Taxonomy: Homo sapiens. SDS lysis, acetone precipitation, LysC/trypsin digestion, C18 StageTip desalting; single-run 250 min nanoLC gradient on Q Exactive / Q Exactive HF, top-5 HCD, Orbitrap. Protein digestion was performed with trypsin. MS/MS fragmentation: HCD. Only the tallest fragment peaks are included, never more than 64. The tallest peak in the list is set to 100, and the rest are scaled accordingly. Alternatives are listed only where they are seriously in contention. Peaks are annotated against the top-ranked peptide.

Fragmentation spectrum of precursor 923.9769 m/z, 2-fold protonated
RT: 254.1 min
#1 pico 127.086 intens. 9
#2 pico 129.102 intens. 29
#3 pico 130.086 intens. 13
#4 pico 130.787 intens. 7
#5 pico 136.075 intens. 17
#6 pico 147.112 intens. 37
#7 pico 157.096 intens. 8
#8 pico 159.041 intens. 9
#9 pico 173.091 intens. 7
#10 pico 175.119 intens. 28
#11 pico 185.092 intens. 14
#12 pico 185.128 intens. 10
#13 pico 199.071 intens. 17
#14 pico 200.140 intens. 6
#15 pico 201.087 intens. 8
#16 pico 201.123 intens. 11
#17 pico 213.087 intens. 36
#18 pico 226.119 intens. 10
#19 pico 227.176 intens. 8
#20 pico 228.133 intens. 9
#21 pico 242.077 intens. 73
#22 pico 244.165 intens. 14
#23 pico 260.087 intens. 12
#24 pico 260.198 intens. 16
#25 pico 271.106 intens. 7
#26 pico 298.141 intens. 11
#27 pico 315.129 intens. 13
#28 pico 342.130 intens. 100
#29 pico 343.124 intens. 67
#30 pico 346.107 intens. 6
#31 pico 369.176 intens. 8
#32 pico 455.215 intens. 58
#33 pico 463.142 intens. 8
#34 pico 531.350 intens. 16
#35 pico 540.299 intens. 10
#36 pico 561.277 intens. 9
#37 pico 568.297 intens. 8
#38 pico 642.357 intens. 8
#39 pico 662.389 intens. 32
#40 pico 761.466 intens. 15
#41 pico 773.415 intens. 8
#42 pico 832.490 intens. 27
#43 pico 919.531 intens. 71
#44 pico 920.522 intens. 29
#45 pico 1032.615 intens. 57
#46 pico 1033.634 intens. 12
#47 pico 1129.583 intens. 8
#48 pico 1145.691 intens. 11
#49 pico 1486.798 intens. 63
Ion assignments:
* 129.102 = y1-H2O
* 130.086 = y1-NH3
* 147.112 = y1
* 159.041 = b1
* 173.091 = int. TA
* 185.092 = int. PD-CO
* 201.123 = int. LS
* 213.087 = int. PD
* 227.176 = int. LL
* 242.077 = b2-H2O
* 260.087 = b2
* 260.198 = y2
* 342.130 = int. PDE
* 343.124 = b3-H2O
* 455.215 = int. PDEL
* 531.350 = y5
* 568.297 = int. PDELL
* 662.389 = y6
* 761.466 = y7
* 832.490 = y8
* 919.531 = y9
* 1032.615 = y10
* 1145.691 = y11
* 1486.798 = y14
Best match: (carb)-DTTPDELLSAVMTAVLK
Match probability: 99%
Modified residues: carbamylation on the N-terminus | Molecular formula: C79H135N19O29S | Bonds covered: 12 of 16 | Source protein: 3-ketoacyl-CoA thiolase, peroxisomal (ACAA1, P09110) | Protein positions: 58-74 | Protein's organism: Homo sapiens | Residues whose order the peaks leave open: P4-E6, T13-V15